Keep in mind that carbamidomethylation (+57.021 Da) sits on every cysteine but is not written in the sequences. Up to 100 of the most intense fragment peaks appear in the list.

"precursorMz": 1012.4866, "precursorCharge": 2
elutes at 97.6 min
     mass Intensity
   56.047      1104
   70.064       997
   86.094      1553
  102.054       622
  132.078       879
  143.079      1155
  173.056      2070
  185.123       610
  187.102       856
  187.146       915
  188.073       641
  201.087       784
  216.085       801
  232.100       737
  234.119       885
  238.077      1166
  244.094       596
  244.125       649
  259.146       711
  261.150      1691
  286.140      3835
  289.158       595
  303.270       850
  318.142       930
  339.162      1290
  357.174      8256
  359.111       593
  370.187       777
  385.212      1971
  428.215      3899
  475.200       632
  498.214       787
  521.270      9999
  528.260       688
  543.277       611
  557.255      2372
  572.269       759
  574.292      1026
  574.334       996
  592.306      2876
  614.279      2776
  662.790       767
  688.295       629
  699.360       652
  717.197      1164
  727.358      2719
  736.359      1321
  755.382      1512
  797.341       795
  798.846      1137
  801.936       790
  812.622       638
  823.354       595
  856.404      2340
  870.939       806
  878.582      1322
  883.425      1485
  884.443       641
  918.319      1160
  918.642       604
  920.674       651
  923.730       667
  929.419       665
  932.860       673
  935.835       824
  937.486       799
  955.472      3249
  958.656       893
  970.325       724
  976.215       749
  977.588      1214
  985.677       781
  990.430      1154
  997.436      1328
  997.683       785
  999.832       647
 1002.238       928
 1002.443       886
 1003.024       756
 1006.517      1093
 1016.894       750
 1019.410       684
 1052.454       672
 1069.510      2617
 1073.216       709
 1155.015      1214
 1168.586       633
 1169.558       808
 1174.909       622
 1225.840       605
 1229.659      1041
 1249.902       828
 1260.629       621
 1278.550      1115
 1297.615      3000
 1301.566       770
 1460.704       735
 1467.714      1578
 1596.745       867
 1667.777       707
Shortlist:
1) [Carbamyl]-ELAAEGIEVWQYAPYGGK, 0.90
Formula: C93H134N22O29
Calculated monoisotopic mass: 2022.9687 Da
Bonds covered: 13 of 17
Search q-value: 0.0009
Protein's organism: Haloferax mediterranei
Precursor neutral mass: 2022.959 Da
Order not shown by the fragments: P14-K18
Labelled peaks:
| m/z | ion |
|---|---|
| 521.270 | y5 |
| 357.174 | b3 |
| 428.215 | b4 |
| 286.140 | b2 |
| 955.472 | b9 |
| 1297.615 | y11 |
| 592.306 | y6 |
| 614.279 | b6 |
| 727.358 | b7 |
| 1069.510 | y9 |
| 557.255 | b5 |
| 856.404 | b8 |
| 173.056 | b1 |
| 1467.714 | y13 |
| 86.094 | L/I immonium |
| 755.382 | y7 |
| 883.425 | y8 |
| 339.162 | b3-H2O |
| 70.064 | P immonium |
| 318.142 | int. PYG |
| 1596.745 | y14 |
| 201.087 | int. AE |
| 1667.777 | y15 |
| 244.125 | y3-NH3 |
| 1168.586 | y10 |
| 102.054 | E immonium |

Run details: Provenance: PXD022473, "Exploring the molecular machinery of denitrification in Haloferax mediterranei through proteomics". The sample is from Haloferax mediterranei ATCC 33500. Sample details: strain: R-4 (ATCC 33500); material: membrane fraction (detergent micelles); genotype: wild type; treatment: anaerobic with 50 mM nitrate (denitrifying); time: 6 days anaerobic incubation; medium: 20% salt water with 0.5% yeast extract; extract: Triton X-100 solubilised membrane proteins; method: reversed-phase peptide LC, positive ESI QTOF, Auto MS/MS. The digest was prepared with trypsin. Fragmentation method: CID.